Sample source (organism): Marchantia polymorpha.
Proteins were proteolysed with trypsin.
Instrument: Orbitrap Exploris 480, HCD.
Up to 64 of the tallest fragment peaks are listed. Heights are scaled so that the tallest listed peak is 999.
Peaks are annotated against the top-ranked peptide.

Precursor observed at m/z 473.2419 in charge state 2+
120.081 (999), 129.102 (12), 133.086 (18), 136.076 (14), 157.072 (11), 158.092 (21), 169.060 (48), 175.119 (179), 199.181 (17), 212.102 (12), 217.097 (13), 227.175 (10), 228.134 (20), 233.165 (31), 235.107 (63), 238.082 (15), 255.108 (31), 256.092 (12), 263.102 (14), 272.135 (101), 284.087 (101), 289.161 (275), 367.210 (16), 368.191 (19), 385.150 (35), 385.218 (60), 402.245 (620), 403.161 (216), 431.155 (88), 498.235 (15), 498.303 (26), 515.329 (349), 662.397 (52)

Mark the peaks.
{"120.081": "immonium F", "402.245": "y3+", "515.329": "y4+", "289.161": "y2+", "403.161": "a4+", "175.119": "y1+", "284.087": "b3+", "272.135": "y2-NH3+", "431.155": "b4+", "235.107": "internal DF-CO", "385.218": "y3-NH3+", "662.397": "y5+", "169.060": "b2+", "498.303": "y4-NH3+", "158.092": "y1-NH3+", "228.134": "internal LN", "199.181": "internal LL-CO", "263.102": "internal DF", "256.092": "a3+", "227.175": "internal LL"}

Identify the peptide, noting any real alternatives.
[-17.0265]-QGDFLLNR [firm, 99%]

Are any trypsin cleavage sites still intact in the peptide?
No, none.